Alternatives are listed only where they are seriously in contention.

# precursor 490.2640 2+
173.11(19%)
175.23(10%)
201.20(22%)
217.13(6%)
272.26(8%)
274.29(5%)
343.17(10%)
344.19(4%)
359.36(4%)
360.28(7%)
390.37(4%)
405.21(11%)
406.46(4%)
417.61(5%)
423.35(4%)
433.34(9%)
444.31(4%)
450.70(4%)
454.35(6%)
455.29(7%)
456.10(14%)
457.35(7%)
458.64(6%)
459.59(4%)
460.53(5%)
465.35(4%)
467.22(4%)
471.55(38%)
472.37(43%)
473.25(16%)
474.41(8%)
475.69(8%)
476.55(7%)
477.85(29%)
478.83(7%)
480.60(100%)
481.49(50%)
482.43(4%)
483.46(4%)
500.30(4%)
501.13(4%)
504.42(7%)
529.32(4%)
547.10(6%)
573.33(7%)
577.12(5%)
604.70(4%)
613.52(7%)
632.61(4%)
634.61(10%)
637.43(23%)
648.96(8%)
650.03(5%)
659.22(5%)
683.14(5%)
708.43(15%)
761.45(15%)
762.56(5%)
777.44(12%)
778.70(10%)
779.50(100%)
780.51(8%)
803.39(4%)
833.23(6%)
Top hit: TVAAFGGQTK 0.99
Modifications: none | Formula: C43H70N12O14 | Theoretical neutral mass: 978.5134 Da | Mass error: +0.0 ppm | Explained intensity: 37% | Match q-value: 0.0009 | Order taken from the database: T1-V2, F5-G6, G7-K10
Peak annotations:
a2+: 173.11
b2+: 201.20
b3+: 272.26
b4+: 343.17
y3-NH3+: 359.36
y4+: 433.34
b5-H2O+: 472.37
b5-H2O+ M+1: 473.25
b6-H2O+: 529.32
y6+: 637.43
y7+: 708.43
y8-H2O+: 761.45
y8+: 779.50
y8+ M+1: 780.51

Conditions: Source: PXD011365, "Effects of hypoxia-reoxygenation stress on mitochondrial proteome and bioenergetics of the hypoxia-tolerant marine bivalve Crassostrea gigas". Sample species: Magallana gigas. Sample conditions: material: gill mitochondria. Peptides were generated by digestion with trypsin. For these spectra the fragmentation method was CID. Low-resolution MS/MS; allow 0.5 m/z on fragment masses.